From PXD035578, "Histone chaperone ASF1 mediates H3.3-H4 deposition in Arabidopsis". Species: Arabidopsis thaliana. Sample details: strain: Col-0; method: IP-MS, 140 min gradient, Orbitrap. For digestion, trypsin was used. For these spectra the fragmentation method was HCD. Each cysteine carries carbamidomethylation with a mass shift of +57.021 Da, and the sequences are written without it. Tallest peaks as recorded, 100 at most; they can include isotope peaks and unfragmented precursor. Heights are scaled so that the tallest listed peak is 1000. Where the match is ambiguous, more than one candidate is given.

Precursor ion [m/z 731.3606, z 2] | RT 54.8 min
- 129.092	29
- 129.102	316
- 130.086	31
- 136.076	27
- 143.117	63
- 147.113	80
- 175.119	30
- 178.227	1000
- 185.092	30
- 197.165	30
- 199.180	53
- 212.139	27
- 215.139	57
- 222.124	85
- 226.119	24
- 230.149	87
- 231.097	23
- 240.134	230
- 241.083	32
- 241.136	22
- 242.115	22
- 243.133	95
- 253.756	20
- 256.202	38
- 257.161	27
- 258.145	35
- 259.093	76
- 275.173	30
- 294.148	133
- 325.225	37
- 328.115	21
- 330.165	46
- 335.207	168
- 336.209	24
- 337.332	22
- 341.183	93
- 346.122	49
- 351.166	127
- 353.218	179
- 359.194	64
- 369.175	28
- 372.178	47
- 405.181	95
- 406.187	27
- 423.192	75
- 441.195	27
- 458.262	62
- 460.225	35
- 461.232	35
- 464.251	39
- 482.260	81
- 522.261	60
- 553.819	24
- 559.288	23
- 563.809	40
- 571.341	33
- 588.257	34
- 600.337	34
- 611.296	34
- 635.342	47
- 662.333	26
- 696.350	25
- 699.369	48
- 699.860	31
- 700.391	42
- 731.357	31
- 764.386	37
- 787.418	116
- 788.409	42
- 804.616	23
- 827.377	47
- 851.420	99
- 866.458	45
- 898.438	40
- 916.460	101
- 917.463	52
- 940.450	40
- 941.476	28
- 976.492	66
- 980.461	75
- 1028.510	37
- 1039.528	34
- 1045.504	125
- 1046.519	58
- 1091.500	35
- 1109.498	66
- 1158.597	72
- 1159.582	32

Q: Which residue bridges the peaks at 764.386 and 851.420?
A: The distance between the peaks is 87.034, which fits the residue mass of serine (S), 87.032.

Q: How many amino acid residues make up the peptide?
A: Residues: 12.

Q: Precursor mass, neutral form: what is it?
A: 1460.707 Da, from (m/z − 1.00728) × 2.

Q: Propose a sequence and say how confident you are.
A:
- [Gln->pyro-Glu]-QKLEESELVEM[Oxidation]K | high, 99%

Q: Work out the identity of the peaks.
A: 129.102 y(1)-H2O, 130.086 y(1)-NH3, 147.113 y(1), 212.139 a(2), 222.124 b(2)-H2O, 230.149 y(2)-CH4SO, 240.134 b(2), 241.136 b(2) 13C, 294.148 y(2), 325.225 a(3), 328.115 internal EES-H2O, 330.165 internal SEL, 335.207 b(3)-H2O, 336.209 b(3)-H2O 13C, 346.122 internal EES, 353.218 b(3), 359.194 y(3)-CH4SO, 372.178 internal LEE, 405.181 y(3)-H2O, 406.187 y(3)-H2O 13C, 423.192 y(3), 458.262 y(4)-CH4SO, 464.251 b(4)-H2O, 482.260 b(4), 522.261 y(4), 571.341 y(5)-CH4SO, 635.342 y(5), 700.391 y(6)-CH4SO, 731.357 precursor++, 764.386 y(6), 787.418 y(7)-CH4SO, 827.377 b(7), 851.420 y(7), 916.460 y(8)-CH4SO, 917.463 y(8)-CH4SO 13C, 980.461 y(8), 1039.528 b(9), 1045.504 y(9)-CH4SO, 1091.500 y(9)-H2O, 1109.498 y(9)

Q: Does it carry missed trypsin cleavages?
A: 1, C-terminal to K2.

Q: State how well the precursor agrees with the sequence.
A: Calculated m/z 731.3607 implies an error of -0.1 ppm.

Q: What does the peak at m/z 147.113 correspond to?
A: The ion y(1) gives the peak at m/z 147.113; it corresponds to the last residue (K), charge 1+.